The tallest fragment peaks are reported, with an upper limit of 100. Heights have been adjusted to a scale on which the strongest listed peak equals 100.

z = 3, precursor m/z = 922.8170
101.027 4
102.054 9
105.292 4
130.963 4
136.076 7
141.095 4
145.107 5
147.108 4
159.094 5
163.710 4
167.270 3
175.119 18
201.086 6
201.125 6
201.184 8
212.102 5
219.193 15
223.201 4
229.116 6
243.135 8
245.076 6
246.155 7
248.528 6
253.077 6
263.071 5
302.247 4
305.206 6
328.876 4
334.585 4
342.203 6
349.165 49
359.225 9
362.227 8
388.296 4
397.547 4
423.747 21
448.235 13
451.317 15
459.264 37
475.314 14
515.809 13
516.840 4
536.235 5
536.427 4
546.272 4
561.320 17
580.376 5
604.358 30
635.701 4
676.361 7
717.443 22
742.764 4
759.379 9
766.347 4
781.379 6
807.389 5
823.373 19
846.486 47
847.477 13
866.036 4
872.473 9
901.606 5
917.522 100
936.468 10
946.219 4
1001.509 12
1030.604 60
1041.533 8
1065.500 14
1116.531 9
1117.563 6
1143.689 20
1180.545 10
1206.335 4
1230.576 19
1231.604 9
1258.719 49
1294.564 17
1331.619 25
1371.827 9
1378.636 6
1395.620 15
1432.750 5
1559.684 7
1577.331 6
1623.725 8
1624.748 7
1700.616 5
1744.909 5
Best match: (itraq8)-GIELEALLDLTNDELM(ox)DLVCAR (99%)
Modifications: an iTRAQ 8-plex tag on the N-terminus and oxidation on M16
Molecular formula: C111[13C]7H200N29[15N]O41S2
Calculated monoisotopic mass: 2765.4134 Da
Intensity explained: 64%
Bond coverage: 20 of 21
Observed mass: 2765.429 Da
Peak labels: 175.119 [y1] | 246.155 [y2] | 349.165 [y3] | 448.235 [y4] | 561.320 [y5] | 823.373 [y7] | 936.468 [y8] | 1065.500 [y9] | 1180.545 [y10] | 1294.564 [y11] | 1395.620 [y12] | 1623.725 [y14] | 362.227 [b1] | 475.314 [b2] | 604.358 [b3] | 717.443 [b4] | 846.486 [b5] | 917.522 [b6] | 1030.604 [b7] | 1143.689 [b8] | 1258.719 [b9] | 1371.827 [b10] | 759.379 [y7-CH4SO] | 1001.509 [y9-CH4SO] | 1116.531 [y10-CH4SO] | 1230.576 [y11-CH4SO] | 1331.619 [y12-CH4SO] | 201.086 [int. EA] | 229.116 [int. LD] | 243.135 [int. IE] | 245.076 [int. DE] | 263.071 [int. M(ox)D] | 342.203 [int. LLD] | 102.054 [Imm-E]

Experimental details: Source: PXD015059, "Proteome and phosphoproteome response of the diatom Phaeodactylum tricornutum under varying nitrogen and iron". Organism: Phaeodactylum tricornutum. Experimental condition: material: cells. Protein cleavage by trypsin. Which instrument? LTQ Orbitrap Velos.